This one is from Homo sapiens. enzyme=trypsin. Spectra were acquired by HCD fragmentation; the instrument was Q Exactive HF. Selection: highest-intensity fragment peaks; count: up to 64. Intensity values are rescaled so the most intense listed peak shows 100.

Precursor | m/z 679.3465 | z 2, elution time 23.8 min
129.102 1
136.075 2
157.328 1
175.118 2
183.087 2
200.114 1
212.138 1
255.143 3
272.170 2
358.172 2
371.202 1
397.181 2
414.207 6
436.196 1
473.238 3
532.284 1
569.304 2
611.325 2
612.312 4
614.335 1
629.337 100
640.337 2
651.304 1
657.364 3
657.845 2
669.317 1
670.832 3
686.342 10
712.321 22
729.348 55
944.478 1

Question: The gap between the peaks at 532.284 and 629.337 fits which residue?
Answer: The gap comes to 97.053. The residue that fits is proline (P), residue mass 97.053.

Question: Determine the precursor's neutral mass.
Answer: Take the m/z, subtract 1.00728, multiply what remains by 2, and you get 1356.678 Da.

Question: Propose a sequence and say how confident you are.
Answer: (carb)-RVDTVDPPYPR (90%)

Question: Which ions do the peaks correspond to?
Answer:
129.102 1 unassigned
136.075 2 imm. Y
157.328 1 unassigned
175.118 2 y1
183.087 2 unassigned
200.114 1 b1
212.138 1 unassigned
255.143 3 y2-NH3
272.170 2 y2
358.172 2 int(PPY)
371.202 1 unassigned
397.181 2 b3-NH3
414.207 6 b3
436.196 1 unassigned
473.238 3 unassigned
532.284 1 y4
569.304 2 unassigned
611.325 2 unassigned
612.312 4 y5-NH3
614.335 1 unassigned
629.337 100 y5
640.337 2 unassigned
651.304 1 unassigned
657.364 3 unassigned
657.845 2 unassigned
669.317 1 unassigned
670.832 3 precursor-NH3²⁺
686.342 10 unassigned
712.321 22 b6-NH3
729.348 55 b6
944.478 1 y8

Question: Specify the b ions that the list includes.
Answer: b1, b3 and b6.

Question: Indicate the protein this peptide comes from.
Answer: Vitronectin (VTN, P04004), residues 453 to 463.

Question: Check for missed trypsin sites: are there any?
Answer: Cleavage was missed after R1, for a total of 1.

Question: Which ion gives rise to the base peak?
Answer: The peak at m/z 629.337 is assigned to y5, which represents the last 5 residues (PPYPR), charge 1+.